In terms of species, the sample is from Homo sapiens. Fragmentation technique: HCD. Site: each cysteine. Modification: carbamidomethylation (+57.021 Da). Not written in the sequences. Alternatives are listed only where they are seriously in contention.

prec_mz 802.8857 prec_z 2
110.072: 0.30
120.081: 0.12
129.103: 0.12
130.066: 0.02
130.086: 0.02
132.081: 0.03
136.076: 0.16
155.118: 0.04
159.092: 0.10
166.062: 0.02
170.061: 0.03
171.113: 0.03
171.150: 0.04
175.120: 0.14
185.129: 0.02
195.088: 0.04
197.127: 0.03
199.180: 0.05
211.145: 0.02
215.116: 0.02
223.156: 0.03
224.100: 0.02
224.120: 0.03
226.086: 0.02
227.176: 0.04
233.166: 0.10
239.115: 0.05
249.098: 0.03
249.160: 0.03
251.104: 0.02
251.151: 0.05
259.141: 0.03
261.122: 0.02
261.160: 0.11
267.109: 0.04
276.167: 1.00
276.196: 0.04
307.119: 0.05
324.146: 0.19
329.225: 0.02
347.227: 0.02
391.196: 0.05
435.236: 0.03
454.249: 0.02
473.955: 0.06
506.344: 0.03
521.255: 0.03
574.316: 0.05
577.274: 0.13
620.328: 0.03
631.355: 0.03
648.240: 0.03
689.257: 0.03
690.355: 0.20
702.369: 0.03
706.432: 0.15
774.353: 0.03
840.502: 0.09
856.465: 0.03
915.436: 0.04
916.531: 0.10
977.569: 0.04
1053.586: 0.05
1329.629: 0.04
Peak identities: 175.120 y1 +R; 276.167 y2 +T; 391.196 y3 +D; 577.274 y4 +W; 690.355 y5 +L; 916.531 y7 +IL; 1053.586 y8 +H; 689.257 b6; 915.436 b8 +IL; 1329.629 b11 +LWD; 259.141 y2-NH3; 199.180 internal IL-CO; 223.156 internal HI-CO; 227.176 internal IL; 239.115 internal EH-CO; 249.098 internal EH-H2O; 251.104 internal SY; 251.151 internal HI; 267.109 internal EH; 110.072 immonium H; 136.076 immonium Y; 159.092 immonium W
Interpretation: GSYDEHILLWDTR
P(correct): 0.99
Also possible: nothing close
Modifications: none
Elemental formula: C72H105N19O23
Calculated mass: 1603.7631 Da
Precursor error: -3.9 ppm
Share of listed intensity explained: 58%
Bonds covered: 7 of 12
From protein: Diphthine methyltransferase (DPH7, Q9BTV6)
Species: Homo sapiens
Residues whose order the peaks leave open: G1-E5